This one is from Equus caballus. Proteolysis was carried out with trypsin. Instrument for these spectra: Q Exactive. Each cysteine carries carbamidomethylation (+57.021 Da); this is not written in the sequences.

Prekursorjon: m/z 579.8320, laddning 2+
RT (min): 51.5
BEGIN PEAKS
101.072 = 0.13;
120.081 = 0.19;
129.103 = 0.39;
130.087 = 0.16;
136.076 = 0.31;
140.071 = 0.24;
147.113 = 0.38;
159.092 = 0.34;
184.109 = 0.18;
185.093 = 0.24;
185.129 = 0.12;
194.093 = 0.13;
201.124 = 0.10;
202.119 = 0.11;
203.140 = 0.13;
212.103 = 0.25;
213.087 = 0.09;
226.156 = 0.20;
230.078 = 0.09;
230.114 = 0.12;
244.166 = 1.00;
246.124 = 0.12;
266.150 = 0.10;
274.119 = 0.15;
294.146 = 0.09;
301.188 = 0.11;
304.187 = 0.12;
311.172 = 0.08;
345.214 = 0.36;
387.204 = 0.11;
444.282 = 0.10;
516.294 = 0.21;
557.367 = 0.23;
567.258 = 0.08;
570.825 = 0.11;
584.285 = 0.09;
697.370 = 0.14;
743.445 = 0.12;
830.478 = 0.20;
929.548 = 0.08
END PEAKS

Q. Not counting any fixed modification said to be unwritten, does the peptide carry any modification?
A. No modification to report.

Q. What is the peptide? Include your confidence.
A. QTVSWLVTPK
How sure: high
Close rivals: none found

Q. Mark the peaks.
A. 244.166 is y2, 129.103 is y1-H2O, 147.113 is y1, 345.214 is y3, 159.092 is imm W, 212.103 is b2-H2O, 557.367 is y5, 830.478 is y7, 226.156 is y2-H2O, 130.087 is y1-NH3, 274.119 is int SW, 697.370 is b6-H2O, 101.072 is a1, 230.114 is b2, 743.445 is y6, 246.124 is int SW-CO, 301.188 is a3, 202.119 is a2, 387.204 is int SWL, 570.825 is p-H2O(2+), 201.124 is int TV, 444.282 is y4, 584.285 is b5-H2O, 213.087 is b2-NH3, 311.172 is b3-H2O, 929.548 is y8

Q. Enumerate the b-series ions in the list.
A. b2.

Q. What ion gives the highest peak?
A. m/z 244.166 = y2; the last 2 residues (PK), charge 1+.

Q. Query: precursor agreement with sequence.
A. Calc. m/z 579.8295, error +4.3 ppm.